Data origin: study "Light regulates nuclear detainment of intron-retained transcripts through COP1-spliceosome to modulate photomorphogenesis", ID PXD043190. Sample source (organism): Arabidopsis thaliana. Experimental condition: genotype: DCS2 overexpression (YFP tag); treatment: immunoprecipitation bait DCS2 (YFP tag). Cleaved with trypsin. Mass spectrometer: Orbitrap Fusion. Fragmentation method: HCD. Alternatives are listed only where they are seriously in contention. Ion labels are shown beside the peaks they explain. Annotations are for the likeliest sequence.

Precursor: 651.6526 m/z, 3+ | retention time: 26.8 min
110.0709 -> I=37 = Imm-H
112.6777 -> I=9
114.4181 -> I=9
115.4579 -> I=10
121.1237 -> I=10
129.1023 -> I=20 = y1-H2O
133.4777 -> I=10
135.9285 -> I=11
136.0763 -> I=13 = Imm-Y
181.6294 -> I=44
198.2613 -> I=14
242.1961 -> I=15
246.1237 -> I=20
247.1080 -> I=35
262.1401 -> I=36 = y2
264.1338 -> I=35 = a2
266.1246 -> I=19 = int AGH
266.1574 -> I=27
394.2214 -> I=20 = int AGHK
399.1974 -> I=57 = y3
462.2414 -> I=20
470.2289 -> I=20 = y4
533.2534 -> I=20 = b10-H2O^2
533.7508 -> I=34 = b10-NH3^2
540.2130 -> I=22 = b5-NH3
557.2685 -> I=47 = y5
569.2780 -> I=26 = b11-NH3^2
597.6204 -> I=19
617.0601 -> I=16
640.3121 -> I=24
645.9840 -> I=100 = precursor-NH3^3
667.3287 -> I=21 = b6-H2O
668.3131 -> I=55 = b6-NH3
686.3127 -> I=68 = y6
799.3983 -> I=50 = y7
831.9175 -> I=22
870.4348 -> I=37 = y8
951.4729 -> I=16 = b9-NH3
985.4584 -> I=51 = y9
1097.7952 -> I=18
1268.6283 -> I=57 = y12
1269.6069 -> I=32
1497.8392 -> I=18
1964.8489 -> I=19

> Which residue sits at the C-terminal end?
Lysine, i.e. K.

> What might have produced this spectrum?
QYAGHKPSVDAIESAHDK (near certain)

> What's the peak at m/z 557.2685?
It is y5 at m/z 557.2685: the last 5 residues (SAHDK), charge 1+.

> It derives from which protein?
Protein CHAPERONE-LIKE PROTEIN OF POR1, chloroplastic (C24_LOCUS15357, A0A5S9XJR6), residues 203 to 220 (shared; other genes: 4).